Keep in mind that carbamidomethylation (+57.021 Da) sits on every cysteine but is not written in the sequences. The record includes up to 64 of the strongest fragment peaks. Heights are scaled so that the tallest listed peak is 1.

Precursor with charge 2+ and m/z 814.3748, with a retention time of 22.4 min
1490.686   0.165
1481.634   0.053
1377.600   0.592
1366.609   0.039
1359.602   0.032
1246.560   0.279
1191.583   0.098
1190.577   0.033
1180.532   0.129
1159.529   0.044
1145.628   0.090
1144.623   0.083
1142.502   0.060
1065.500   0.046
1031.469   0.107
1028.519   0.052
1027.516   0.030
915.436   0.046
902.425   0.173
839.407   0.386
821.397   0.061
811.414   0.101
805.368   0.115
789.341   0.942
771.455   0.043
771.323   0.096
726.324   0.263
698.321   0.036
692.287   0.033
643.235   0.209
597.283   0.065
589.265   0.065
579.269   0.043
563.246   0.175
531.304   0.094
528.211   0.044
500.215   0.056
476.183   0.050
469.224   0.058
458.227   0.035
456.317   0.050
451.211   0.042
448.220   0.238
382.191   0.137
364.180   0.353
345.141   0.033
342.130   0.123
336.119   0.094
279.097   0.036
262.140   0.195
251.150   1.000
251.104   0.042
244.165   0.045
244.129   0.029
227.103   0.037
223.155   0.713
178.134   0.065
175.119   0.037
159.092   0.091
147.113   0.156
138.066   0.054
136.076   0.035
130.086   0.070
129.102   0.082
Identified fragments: 129.102 [y1-H2O], 130.086 [y1-NH3], 147.113 [y1], 159.092 [imm(W)], 223.155 [a2], 227.103 [internal-PE], 244.129 [y2-H2O], 251.150 [b2], 262.140 [y2], 342.130 [internal-PED], 345.141 [internal-SQE], 364.180 [b3-H2O], 382.191 [b3], 448.220 [y3], 451.211 [b4-H2O], 458.227 [internal-SQEL], 469.224 [b4], 476.183 [internal-MSQE], 528.211 [internal-PEDW], 563.246 [y4], 579.269 [b5-H2O], 597.283 [b5], 643.235 [internal-PEDWD], 692.287 [y5], 726.324 [b6], 771.323 [y6-H2O], 789.341 [y6], 805.368 [prec-H2O^2], 811.414 [a7], 821.397 [b7-H2O], 839.407 [b7], 902.425 [y7], 1031.469 [y8], 1065.500 [b9], 1142.502 [y9-NH3], 1159.529 [y9], 1180.532 [b10], 1246.560 [y10], 1366.609 [b11], 1377.600 [y11], 1481.634 [b12], 1490.686 [y12]
Top hit: HLMSQELPEDWDK
Conf.: 0.99
Not ruled out: none close
Molecular formula: C71H106N18O24S
Error: +0.1 ppm
Matched intensity: 86%
Backbone bonds with an ion: 12 of 12
Protein: Protein disulfide-isomerase (P4HB, P07237)
Residues: 354-366
Observed mass: 1626.735 Da
Order not shown by the fragments: none

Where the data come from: The sample was sourced from Homo sapiens. Sample conditions: run type: fraction series; strain: Hep3B; material: cells; health: hepatocellular carcinoma; method: Q Exactive, data-dependent LC-MS/MS; fraction: fraction 23. Method used for fragmentation: HCD.